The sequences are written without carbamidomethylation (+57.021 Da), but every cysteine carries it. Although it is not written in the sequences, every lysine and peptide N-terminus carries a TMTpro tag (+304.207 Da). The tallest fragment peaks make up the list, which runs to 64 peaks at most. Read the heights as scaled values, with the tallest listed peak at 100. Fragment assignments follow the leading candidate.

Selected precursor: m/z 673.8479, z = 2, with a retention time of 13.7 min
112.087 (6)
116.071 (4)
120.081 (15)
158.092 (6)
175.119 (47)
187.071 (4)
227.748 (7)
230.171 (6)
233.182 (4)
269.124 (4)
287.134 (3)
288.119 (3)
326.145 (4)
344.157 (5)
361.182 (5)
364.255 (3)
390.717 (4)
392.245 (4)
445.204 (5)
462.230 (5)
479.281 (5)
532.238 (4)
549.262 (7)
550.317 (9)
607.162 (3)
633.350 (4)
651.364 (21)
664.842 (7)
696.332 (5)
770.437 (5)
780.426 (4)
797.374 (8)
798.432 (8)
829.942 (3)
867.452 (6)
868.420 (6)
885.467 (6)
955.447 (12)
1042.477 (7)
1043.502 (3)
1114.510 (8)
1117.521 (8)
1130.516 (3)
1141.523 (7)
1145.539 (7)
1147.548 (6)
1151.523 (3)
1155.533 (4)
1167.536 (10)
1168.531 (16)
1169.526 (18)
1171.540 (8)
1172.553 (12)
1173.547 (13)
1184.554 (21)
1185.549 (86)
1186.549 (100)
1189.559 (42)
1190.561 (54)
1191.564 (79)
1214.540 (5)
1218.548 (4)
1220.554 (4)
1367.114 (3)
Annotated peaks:
Imm-R-NH3: 112.087
Imm-F: 120.081
y1-NH3: 158.092
y1: 175.119
y2-NH3: 287.134
int TGE: 288.119
y3-NH3: 344.157
y3: 361.182
a1: 364.255
b1: 392.245
y4-NH3: 445.204
y4: 462.230
b2: 479.281
y5-NH3: 532.238
y5: 549.262
b3: 550.317
b4-H2O: 633.350
b4: 651.364
precursor-H2O^2: 664.842
y6: 696.332
a5: 770.437
b5-H2O: 780.426
y7: 797.374
b5: 798.432
b6-H2O: 867.452
y8: 868.420
b6: 885.467
y9: 955.447
Top hit: SSATFSTGER
Assignment confidence: very strong, 99%
PTMs: only the fixed ones
Elemental formula: C50[13C]7H92N14[15N]2O21
Calculated monoisotopic mass: 1345.6798 Da
Precursor error: +1.0 ppm
Intensity explained: 28%
Backbone bonds with an ion: 8 of 9
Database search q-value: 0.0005
Cleavage: one end was not made by the enzyme
Order taken from the database: G8-E9

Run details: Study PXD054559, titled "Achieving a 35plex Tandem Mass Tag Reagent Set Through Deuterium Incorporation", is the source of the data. Sample species: Homo sapiens. Recorded for this sample: material: cells. Digested with trypsin. The fragments were produced by HCD.